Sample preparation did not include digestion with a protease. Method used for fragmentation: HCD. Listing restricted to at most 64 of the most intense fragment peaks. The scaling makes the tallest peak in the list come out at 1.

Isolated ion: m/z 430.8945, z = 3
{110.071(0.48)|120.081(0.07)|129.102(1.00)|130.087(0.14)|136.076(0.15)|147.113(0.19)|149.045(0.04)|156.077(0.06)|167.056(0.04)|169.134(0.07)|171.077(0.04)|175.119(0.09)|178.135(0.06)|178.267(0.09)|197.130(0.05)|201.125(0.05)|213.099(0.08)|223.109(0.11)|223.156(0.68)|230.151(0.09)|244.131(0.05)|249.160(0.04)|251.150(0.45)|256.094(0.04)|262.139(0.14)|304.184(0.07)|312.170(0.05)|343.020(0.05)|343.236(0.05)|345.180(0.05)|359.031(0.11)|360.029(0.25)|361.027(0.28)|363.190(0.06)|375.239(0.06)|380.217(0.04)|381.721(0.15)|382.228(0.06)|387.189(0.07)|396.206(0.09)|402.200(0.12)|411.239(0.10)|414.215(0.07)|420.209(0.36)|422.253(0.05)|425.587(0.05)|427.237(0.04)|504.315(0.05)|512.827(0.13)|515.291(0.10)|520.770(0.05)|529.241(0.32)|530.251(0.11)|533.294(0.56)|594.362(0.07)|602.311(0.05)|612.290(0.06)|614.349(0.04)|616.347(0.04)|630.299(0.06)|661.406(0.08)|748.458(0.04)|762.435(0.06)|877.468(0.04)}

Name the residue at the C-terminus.
It is lysine (K).

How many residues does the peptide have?
11 amino acid residues.

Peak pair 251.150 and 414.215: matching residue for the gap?
The gap is 163.065, which matches tyrosine (Y), residue mass 163.063.

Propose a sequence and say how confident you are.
{"HIYDTKLGTDK": "99%"}

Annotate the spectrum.
147.113 is y1 | 262.139 is y2 | 363.190 is y3 | 420.209 is y4 | 533.294 is y5 | 762.435 is y7 | 381.721 is y7(2+) | 877.468 is y8 | 520.770 is y9(2+) | 251.150 is b2 | 414.215 is b3 | 529.241 is b4 | 630.299 is b5 | 129.102 is y1-H2O | 130.087 is y1-NH3 | 244.131 is y2-H2O | 345.180 is y3-H2O | 402.200 is y4-H2O | 515.291 is y5-H2O | 396.206 is b3-H2O | 427.237 is b7-H2O(2+) | 223.156 is a2 | 230.151 is int TK | 343.236 is int TKL | 387.189 is int LGTD | 110.071 is imm. H | 136.076 is imm. Y

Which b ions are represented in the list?
b2, b3, b4 and b5.

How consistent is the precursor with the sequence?
+0.1 ppm, based on a calculated m/z of 430.8945.

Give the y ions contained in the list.
y1, y2, y3, y4, y5, y7, y8 and y9.